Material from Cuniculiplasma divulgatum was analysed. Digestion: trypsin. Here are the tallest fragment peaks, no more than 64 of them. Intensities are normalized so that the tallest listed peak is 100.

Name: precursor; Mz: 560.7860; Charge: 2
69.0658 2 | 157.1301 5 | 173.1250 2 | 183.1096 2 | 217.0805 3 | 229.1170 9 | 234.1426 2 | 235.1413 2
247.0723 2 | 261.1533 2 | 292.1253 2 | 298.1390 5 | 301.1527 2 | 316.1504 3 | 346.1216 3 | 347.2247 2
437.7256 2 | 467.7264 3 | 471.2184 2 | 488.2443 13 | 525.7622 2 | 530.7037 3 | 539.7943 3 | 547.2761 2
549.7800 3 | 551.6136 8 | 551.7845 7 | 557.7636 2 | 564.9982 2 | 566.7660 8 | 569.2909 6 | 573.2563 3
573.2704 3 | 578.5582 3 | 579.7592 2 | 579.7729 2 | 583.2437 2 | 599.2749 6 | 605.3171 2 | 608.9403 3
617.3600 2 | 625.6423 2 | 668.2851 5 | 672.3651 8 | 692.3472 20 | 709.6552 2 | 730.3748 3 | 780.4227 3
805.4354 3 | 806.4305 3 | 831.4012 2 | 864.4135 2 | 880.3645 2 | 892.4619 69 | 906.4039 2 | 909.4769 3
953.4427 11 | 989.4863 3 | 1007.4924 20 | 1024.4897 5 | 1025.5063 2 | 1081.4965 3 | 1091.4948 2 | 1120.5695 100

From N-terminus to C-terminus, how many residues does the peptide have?
It contains 10 residues.

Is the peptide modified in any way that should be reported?
None.

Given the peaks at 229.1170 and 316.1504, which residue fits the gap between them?
Peak-to-peak difference 87.0334; matches serine (S), residue mass 87.0320.

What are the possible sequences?
IDSLSEELSK, probability 0.90

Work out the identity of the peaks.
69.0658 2 ? | 157.1301 5 ? | 173.1250 2 ? | 183.1096 2 ? | 217.0805 3 ? | 229.1170 9 b2 | 234.1426 2 y2 | 235.1413 2 ?
247.0723 2 ? | 261.1533 2 ? | 292.1253 2 ? | 298.1390 5 b3-H2O | 301.1527 2 ? | 316.1504 3 b3 | 346.1216 3 SEE internal | 347.2247 2 y3
437.7256 2 y8-H2O++ | 467.7264 3 ? | 471.2184 2 ? | 488.2443 13 ? | 525.7622 2 ? | 530.7037 3 ? | 539.7943 3 ? | 547.2761 2 ?
549.7800 3 ? | 551.6136 8 ? | 551.7845 7 prec-H2O++ | 557.7636 2 ? | 564.9982 2 ? | 566.7660 8 ? | 569.2909 6 ? | 573.2563 3 ?
573.2704 3 ? | 578.5582 3 ? | 579.7592 2 ? | 579.7729 2 ? | 583.2437 2 ? | 599.2749 6 ? | 605.3171 2 y5 | 608.9403 3 ?
617.3600 2 ? | 625.6423 2 ? | 668.2851 5 ? | 672.3651 8 ? | 692.3472 20 y6 | 709.6552 2 ? | 730.3748 3 ? | 780.4227 3 ?
805.4354 3 y7 | 806.4305 3 ? | 831.4012 2 ? | 864.4135 2 ? | 880.3645 2 ? | 892.4619 69 y8 | 906.4039 2 ? | 909.4769 3 ?
953.4427 11 ? | 989.4863 3 y9-H2O | 1007.4924 20 y9 | 1024.4897 5 ? | 1025.5063 2 ? | 1081.4965 3 ? | 1091.4948 2 ? | 1120.5695 100 prec